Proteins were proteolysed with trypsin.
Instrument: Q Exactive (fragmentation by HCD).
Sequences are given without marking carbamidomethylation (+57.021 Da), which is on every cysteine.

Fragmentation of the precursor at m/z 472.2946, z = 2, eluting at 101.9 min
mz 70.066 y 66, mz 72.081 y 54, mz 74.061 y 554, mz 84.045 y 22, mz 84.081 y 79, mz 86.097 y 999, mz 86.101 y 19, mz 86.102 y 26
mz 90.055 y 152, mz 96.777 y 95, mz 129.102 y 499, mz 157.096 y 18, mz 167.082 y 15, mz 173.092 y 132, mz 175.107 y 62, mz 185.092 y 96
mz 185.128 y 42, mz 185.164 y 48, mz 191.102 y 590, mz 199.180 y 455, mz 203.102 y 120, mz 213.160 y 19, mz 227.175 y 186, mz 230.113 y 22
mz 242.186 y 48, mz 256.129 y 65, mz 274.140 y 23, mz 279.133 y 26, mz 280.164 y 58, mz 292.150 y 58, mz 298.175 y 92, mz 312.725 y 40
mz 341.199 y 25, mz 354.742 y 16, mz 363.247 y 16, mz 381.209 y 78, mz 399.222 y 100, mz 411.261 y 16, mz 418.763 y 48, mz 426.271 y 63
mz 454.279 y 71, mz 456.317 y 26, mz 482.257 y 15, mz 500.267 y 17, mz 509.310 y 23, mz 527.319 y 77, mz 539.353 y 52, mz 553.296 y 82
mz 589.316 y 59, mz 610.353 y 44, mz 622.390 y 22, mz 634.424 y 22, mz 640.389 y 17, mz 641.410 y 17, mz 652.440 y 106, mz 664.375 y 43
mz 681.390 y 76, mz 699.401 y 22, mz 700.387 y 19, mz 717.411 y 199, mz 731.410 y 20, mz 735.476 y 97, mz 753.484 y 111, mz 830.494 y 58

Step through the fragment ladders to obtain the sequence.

The precursor, m/z 472.2946 with charge state 2+, has neutral mass 942.575 Da.

y ladder from the C-terminus, baseline water + proton = 19.018:
y1 90.055: +71.037 = A
y2 191.102: +101.047 = T
y3 292.150: +101.048 = T
y(n) 589.316: +297.166 = unidentified residues
y(n) 717.411: +128.095 = K
y(n) 830.494: +113.083 = L/I
Delta (MH+ - last y): 113.09 = L/I

The b ladder begins at 1.007 (a proton) and is read from the N-terminus:
b2 227.175: +226.168 = possibly L/I + L/I
b(n) 539.353: +312.178 = unidentified residues
b(n) 652.440: +113.087 = L/I
b(n) 753.484: +101.044 = T
Step from the final b ion to the whole peptide (MH+ - H2O): 172.09 = a gap that fits A + T (order open)

Between the cleavages of b 539.353 and y 589.316, by the precursor mass: 184.08 = a gap that fits P + S (order open)

Together the steps give LLK[184.08]LTTA, with each open stretch written as its mass. Any L could be I.

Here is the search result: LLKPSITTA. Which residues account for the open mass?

184.08: PS, 184.085 by calculation
Its calculated mass is 942.575 Da, and the precursor gives 942.575.

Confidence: 0.99
Fragment ions: 70.066 [imm(P)], 74.061 [imm(T)], 84.081 [imm(K-NH3)], 86.097 [imm(L/I)], 90.055 [y1], 157.096 [int(PS-CO)], 167.082 [int(PS-H2O)], 173.092 [y2-H2O], 175.107 [int(TT-CO)], 185.092 [int(PS)], 191.102 [y2], 199.180 [a2], 203.102 [int(TT)], 227.175 [b2], 242.186 [int(LK)], 274.140 [y3-H2O], 280.164 [int(PSI-H2O)], 292.150 [y3], 298.175 [int(PSI)], 399.222 [int(PSIT)], 418.763 [b8-H2O++], 426.271 [int(LKPS)], 500.267 [int(PSITT)], 539.353 [b5], 589.316 [y6], 634.424 [b6-H2O], 652.440 [b6], 699.401 [y7-H2O], 700.387 [y7-NH3], 717.411 [y7], 735.476 [b7-H2O], 753.484 [b7], 830.494 [y8]